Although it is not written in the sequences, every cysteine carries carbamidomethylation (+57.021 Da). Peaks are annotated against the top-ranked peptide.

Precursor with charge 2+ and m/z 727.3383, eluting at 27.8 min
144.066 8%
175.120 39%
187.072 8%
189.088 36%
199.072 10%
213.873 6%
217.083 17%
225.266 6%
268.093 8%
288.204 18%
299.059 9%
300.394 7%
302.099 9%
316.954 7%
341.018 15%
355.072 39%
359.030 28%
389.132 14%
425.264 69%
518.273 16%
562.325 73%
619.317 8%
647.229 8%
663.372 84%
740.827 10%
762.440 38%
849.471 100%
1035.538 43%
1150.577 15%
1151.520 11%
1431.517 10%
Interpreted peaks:
175.120: y1
187.072: internal GE
189.088: a2
199.072: b2-H2O
217.083: b2
288.204: y2
302.099: internal DGE
389.132: internal SDGE
425.264: y3
518.273: y9++
562.325: y4
663.372: y5
762.440: y6
849.471: y7
1035.538: y9
Proposed sequence: DTSDGESVTHHIR (prob. 0.99)
PTMs: none; Elemental formula: C58H92N20O24; Precursor error: +1.9 ppm; Bond coverage: 9 of 12; From protein: Guanine nucleotide-binding protein-like 1 (GNL1, P36915); Species: Homo sapiens

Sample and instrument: The sample material stems from Homo sapiens. The fragmentation method was HCD.